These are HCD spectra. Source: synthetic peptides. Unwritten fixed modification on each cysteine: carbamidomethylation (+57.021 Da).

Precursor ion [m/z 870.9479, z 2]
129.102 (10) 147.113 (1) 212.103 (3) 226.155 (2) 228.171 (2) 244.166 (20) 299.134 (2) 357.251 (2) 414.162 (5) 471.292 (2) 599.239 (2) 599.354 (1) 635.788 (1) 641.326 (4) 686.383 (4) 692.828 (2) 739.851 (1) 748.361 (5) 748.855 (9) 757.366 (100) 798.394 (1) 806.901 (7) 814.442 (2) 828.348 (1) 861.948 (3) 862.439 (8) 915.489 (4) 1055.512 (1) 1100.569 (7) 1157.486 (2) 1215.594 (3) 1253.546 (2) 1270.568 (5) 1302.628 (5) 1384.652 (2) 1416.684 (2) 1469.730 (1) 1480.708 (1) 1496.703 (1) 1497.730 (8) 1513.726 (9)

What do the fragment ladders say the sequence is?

The precursor m/z of 870.9479 at charge 2+ translates to a neutral mass of 1739.881 Da.

y ions read from the C-terminal end; the starting point is water plus a proton (19.018):
y1 147.113: +128.095 = K
y2 244.166: +97.053 = P
y3 357.251: +113.085 = L/I
y4 471.292: +114.041 = N
y5 599.354: +128.062 = Q
y6 686.383: +87.029 = S
y7 814.442: +128.059 = Q
y8 915.489: +101.047 = T
y10 1100.569: +185.080 = a gap (could be A + N, or G + Q, in either order)
y11 1215.594: +115.025 = D
y12 1302.628: +87.034 = S
y13 1416.684: +114.056 = N
y14 1513.726: +97.042 = P
Gap from the last y ion to MH+: 227.16 = a gap (could be K + V, in either order)

Reading from the N-terminal end, the b series starts at a proton (1.007):
b2 228.171: +227.164 = a gap (could be K + V, in either order)
b? 641.326: +413.155 = a gap (residues unknown)
b? 1055.512: +414.186 = a gap (residues unknown)
b? 1384.652: +329.140 = a gap (residues unknown)
b? 1497.730: +113.078 = L/I
From the last b ion up to MH+ less water: 225.15 = a gap (could be K + P, in either order)

Partial sequence: <227.164>PNSD<185.080>TQSQNLPK. Leu and Ile weigh the same, so both are written L.

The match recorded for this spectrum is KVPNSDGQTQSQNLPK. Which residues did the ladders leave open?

- KV: calculated 227.163, observed 227.164
- GQ: calculated 185.080, observed 185.080
Its calculated mass is 1739.880 Da, and the precursor gives 1739.881.

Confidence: 99%
Assigned peaks: {"y1-18": 129.102, "y1": 147.113, "int(PN)": 212.103, "y2-18": 226.155, "b2": 228.171, "y2": 244.166, "int(PNS)": 299.134, "y3": 357.251, "int(PNSD)": 414.162, "y4": 471.292, "int(PNSDGQ)": 599.239, "y5": 599.354, "b6": 641.326, "y6": 686.383, "b13^2+": 692.828, "y14-18^2+": 748.361, "y14-17^2+": 748.855, "y14^2+": 757.366, "y15-17^2+": 798.394, "y15^2+": 806.901, "y7": 814.442, "precursor-18^2+": 861.948, "precursor-17^2+": 862.439, "y8": 915.489, "b10": 1055.512, "y10": 1100.569, "y11": 1215.594, "y12": 1302.628, "b13": 1384.652, "y13": 1416.684, "a14": 1469.730, "b14-17": 1480.708, "y14-17": 1496.703, "b14": 1497.730, "y14": 1513.726}